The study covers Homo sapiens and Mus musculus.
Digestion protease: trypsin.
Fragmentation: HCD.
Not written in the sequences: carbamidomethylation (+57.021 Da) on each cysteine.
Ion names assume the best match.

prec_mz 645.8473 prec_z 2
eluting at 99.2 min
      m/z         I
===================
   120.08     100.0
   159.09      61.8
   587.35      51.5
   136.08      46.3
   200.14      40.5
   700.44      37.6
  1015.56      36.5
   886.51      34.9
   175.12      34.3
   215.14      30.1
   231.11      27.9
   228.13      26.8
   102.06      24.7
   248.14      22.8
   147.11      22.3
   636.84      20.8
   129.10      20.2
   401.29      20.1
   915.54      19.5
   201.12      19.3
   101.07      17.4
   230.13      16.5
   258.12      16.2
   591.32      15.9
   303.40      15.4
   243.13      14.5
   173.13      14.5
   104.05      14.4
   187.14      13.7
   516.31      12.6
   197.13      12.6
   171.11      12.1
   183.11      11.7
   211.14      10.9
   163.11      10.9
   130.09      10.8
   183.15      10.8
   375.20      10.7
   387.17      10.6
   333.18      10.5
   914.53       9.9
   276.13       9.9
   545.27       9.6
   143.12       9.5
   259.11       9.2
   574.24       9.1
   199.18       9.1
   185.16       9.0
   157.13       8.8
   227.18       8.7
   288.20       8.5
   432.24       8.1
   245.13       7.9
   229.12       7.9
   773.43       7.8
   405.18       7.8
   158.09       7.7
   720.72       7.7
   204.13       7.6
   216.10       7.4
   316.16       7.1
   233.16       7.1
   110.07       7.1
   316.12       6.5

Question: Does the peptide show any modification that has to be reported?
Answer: No modifications to list.

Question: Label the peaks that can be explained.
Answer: [(101.07, "a1+"), (102.06, "imm(E)"), (120.08, "imm(F)"), (158.09, "y1-NH3+"), (159.09, "imm(W)"), (175.12, "y1+"), (199.18, "internal II-CO"), (201.12, "internal DI-CO"), (227.18, "internal II"), (229.12, "internal DI"), (248.14, "a2+"), (258.12, "b2-H2O+"), (259.11, "b2-NH3+"), (276.13, "b2+"), (288.20, "y2+"), (387.17, "b3-H2O+"), (401.29, "y3+"), (405.18, "b3+"), (516.31, "y4+"), (574.24, "b4-NH3+"), (587.35, "y5+"), (636.84, "precursor-H2O++"), (700.44, "y6+"), (886.51, "y7+"), (1015.56, "y8+")]

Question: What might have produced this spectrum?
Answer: QFEWLADIIR - confident, 99%

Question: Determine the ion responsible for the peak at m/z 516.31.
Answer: Identity of m/z 516.31: y4+ - the last 4 residues (DIIR), charge 1+.

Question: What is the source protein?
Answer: Dual oxidase 1 (DUOX1, Q9NRD9, Homo sapiens), residues 1428 to 1437 (shared; other genes: 1).

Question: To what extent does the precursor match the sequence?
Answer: Calc. m/z 645.8457, error +2.5 ppm.

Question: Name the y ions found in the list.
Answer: y1, y2, y3, y4, y5, y6, y7 and y8.